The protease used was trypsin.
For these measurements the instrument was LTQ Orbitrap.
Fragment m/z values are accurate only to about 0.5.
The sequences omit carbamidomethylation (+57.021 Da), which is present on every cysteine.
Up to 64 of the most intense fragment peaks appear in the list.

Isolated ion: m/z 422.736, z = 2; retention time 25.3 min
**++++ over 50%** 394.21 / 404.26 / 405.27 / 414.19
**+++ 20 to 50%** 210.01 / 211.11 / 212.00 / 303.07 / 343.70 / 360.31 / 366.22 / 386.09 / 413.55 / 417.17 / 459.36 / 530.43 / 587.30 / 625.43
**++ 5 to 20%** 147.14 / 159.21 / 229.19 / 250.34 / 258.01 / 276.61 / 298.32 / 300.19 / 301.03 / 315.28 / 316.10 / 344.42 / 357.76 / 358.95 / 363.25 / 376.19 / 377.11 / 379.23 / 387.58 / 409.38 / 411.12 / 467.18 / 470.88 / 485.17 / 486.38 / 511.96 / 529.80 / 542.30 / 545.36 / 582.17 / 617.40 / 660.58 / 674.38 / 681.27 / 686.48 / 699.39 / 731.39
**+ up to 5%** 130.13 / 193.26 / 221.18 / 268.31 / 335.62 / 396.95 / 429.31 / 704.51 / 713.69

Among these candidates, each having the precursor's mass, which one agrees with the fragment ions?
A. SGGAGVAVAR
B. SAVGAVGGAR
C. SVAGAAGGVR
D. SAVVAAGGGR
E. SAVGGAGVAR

Answer B: SAVGAVGGAR. For the b and y ions, the match counts are 3 for A, 14 for B, 7 for C, 7 for D and 8 for E.

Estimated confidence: very high, 99%
Marked peaks:
303.07: y3 +GAR
360.31: y4 +G
459.36: y5 +V
530.43: y6 +A
587.30: y7 +G
686.48: y8 +V
343.70: y8++
159.21: b2 +SA
315.28: b4 +VG
386.09: b5 +A
485.17: b6 +V
542.30: b7 +G
229.19: y2-NH3
414.19: prec-H2O++